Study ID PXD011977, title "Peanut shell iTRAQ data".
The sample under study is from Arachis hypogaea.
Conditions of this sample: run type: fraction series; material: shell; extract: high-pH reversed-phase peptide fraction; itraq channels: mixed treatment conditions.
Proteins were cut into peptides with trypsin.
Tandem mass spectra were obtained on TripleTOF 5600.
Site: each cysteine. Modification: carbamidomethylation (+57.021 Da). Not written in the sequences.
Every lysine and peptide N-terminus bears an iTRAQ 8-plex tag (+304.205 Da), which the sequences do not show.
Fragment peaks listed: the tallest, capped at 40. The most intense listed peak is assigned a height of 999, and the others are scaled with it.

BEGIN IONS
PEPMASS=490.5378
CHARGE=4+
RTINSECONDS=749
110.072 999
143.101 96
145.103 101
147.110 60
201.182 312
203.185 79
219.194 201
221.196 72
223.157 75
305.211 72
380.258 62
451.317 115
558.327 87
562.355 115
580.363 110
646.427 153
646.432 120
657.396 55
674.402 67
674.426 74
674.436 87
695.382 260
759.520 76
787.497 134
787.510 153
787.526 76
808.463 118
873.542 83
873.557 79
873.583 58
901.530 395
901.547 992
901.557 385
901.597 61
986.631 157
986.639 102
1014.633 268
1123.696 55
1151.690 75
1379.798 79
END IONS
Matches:
1. RGGVLNIHIDEK, probability 0.99
PTMs: only the fixed ones
Calculated monoisotopic mass: 1958.1523 Da
Matched intensity: 50%
Neutral mass: 1958.122 Da
Order taken from the database: R1-V4
Annotation:
110.07,H immonium
305.21,cleaved tag
451.32,y1
558.33,b3-NH3
562.36,y2-H2O
580.36,y2
646.43,a4
657.40,b4-NH3
674.43,b4
695.38,y3
787.51,b5
808.46,y4
873.56,a6
901.56,b6
986.64,a7
1014.63,b7
1123.70,a8
1151.69,b8
1379.80,b10